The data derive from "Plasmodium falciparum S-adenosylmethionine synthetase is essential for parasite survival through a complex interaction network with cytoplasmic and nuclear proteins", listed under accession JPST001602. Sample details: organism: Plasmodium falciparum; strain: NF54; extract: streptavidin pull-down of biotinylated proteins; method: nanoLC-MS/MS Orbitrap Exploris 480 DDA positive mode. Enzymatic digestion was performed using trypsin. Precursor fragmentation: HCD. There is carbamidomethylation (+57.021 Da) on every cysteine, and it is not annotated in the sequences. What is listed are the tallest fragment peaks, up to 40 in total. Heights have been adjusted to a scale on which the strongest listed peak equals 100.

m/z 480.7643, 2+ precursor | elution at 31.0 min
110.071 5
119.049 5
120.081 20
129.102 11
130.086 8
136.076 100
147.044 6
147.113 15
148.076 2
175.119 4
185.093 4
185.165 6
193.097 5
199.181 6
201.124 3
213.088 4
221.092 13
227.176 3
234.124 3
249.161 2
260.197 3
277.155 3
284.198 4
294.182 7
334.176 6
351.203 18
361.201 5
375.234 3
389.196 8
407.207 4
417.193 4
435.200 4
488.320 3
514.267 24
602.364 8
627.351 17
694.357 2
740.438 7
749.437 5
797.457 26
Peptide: YGIIYGFK (0.99)
Theoretical neutral mass: 959.5117 Da
Bonds covered: 7 of 7
Order taken from the database: none
Peak assignments: {"147.113": "y1", "294.182": "y2", "351.203": "y3", "514.267": "y4", "627.351": "y5", "740.438": "y6", "797.457": "y7", "221.092": "b2", "334.176": "b3", "129.102": "y1-H2O", "130.086": "y1-NH3", "277.155": "y2-NH3", "193.097": "a2", "199.181": "II-CO internal", "227.176": "II internal", "284.198": "GII internal", "120.081": "imm. F", "136.076": "imm. Y"}